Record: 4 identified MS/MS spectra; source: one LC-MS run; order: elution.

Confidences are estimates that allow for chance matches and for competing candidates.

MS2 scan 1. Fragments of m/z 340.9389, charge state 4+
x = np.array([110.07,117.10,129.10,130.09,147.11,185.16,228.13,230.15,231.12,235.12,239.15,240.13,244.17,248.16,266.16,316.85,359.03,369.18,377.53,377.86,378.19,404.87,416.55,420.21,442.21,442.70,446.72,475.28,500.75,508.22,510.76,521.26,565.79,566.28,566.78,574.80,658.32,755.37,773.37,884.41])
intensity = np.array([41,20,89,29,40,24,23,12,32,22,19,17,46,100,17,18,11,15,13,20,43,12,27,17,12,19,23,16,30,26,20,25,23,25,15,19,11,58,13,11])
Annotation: y1 = 147.11, y2 = 248.16, y4 = 420.21, y5 = 521.26, y6 = 658.32, y7 = 755.37, y7(2+) = 378.19, y8(2+) = 446.72, y9(2+) = 510.76, y10(2+) = 574.80, y11(3+) = 416.55, y1-H2O = 129.10, y1-NH3 = 130.09, y2-H2O = 230.15, y7-H2O(2+) = 369.18, y10-H2O(2+) = 565.79, y10-NH3(2+) = 566.28, a2 = 185.16, int(VQ) = 228.13, int(HP) = 235.12, int(KH) = 266.16, int(PHTGD) = 508.22, imm. H = 110.07
Sequence: IVQKHPHTGDTK, firm, 99%
Molecular formula: C59H97N19O18
Share of listed intensity explained: 69%

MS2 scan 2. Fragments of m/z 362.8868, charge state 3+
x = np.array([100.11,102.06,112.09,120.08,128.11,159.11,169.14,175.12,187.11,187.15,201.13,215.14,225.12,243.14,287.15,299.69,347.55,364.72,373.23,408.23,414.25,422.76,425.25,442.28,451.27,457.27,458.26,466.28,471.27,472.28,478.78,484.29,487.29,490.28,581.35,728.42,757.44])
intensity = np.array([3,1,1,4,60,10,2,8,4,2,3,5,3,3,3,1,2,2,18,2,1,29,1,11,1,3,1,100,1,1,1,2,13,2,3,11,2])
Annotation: y1 = 175.12, y4 = 442.28, y5(2+) = 299.69, y6(2+) = 373.23, y7(2+) = 422.76, y8(2+) = 466.28, b2 = 243.14, y4-NH3 = 425.25, y5-NH3 = 581.35, y6-NH3 = 728.42, y6-NH3(2+) = 364.72, y7-NH3(2+) = 414.25, y8-H2O(2+) = 457.27, b2-H2O = 225.12, a1 = 128.11, a2 = 215.14, int(SV-CO) = 159.11, int(SV) = 187.11, int(SVFR) = 490.28, imm. R-NH3 = 112.09, imm. F = 120.08
Sequence: [Acetyl]-ISVFRPGLR, firm, 99%
Molecular formula: C50H83N15O12
Share of listed intensity explained: 87%

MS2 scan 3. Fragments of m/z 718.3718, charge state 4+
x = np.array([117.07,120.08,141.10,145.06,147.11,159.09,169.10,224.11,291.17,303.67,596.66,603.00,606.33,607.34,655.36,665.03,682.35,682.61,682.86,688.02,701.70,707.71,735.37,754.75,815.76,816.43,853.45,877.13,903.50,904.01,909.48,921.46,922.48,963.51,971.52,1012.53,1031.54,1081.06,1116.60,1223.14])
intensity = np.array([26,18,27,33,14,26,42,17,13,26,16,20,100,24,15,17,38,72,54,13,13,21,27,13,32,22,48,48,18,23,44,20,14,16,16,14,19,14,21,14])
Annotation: y1 = 147.11, y3 = 291.17, y6 = 606.33, y6(2+) = 303.67, y7 = 735.37, y8 = 921.46, y18(2+) = 1031.54, y18(3+) = 688.02, y19(2+) = 1081.06, y22(2+) = 1223.14, y22(3+) = 815.76, y23(3+) = 853.45, y24(3+) = 877.13, y25(3+) = 909.48, b2 = 145.06, b3-H2O = 224.11, a2 = 117.07, int(PA-CO) = 141.10, int(PA) = 169.10, imm. F = 120.08, imm. W = 159.09
Sequence: GSPAINVAVHVFRKAADDTWEPFASGK, good, 90%
Molecular formula: C130H196N36O38
Share of listed intensity explained: 58%

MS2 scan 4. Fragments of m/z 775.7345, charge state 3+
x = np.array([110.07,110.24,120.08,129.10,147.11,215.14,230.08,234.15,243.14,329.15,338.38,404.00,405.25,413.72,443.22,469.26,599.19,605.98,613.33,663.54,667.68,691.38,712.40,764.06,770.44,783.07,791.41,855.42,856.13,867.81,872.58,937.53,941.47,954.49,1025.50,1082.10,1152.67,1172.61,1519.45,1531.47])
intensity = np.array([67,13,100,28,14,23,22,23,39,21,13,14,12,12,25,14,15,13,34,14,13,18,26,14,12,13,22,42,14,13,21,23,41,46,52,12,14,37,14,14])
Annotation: y1 = 147.11, y2 = 234.15, y7 = 855.42, y8 = 954.49, y10 = 1172.61, b2 = 243.14, b4 = 443.22, b6 = 613.33, b7 = 712.40, b9 = 941.47, y1-H2O = 129.10, y7-CH4SO = 791.41, a2 = 215.14, int(ND) = 230.08, int(VND) = 329.15, imm. F = 120.08
Sequence: LEAEAVVNDVLFAVNNM[Oxidation]FVSK, good, 90%
Molecular formula: C104H165N25O33S
Share of listed intensity explained: 56%

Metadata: Taxonomy: Homo sapiens. The peptides result from digestion with trypsin. Which fragmentation method? HCD.